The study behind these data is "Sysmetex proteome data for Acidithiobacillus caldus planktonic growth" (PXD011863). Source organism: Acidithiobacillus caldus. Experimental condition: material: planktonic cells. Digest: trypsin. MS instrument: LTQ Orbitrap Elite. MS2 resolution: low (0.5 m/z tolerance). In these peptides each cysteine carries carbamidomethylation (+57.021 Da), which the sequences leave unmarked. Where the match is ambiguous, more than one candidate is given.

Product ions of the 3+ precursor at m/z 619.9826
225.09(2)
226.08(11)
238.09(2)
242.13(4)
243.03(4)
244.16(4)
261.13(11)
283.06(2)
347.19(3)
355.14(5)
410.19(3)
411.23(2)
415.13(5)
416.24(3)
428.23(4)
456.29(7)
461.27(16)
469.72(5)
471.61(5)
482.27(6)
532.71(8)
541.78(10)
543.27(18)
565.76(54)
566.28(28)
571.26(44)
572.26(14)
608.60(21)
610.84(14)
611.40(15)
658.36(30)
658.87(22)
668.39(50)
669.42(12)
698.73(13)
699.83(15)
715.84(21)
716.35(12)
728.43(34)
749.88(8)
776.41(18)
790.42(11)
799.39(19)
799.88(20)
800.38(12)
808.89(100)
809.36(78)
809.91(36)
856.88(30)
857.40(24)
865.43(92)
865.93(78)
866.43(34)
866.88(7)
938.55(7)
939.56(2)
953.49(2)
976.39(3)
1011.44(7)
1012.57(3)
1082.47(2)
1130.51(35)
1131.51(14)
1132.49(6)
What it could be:
#1 KLGEDGKPGAEWETVNK (prob. 99%)
Mods: none; Share of listed intensity explained: 45%; Order not shown by the fragments: G3-E4, G6-K7, P8-G9, W12-E13, N16-K17
Fragment assignments: y2 261.13; y4 461.27; y6 776.41; y8 976.39; y10 1130.51; y10 2+ 565.76; y12 2+ 658.36; y13 2+ 715.84; y15 2+ 808.89; y16 2+ 865.43; b2 242.13; b4 428.23; b5 543.27; b7 728.43; b10 953.49; b11 1082.47; b11 2+ 541.78; b13 2+ 699.83; b14 2+ 749.88; b15 2+ 799.39; y2-NH3 244.16; b2-NH3 225.09; b4-H2O 410.19; b15-H2O 2+ 790.42; y10 M+1 1131.51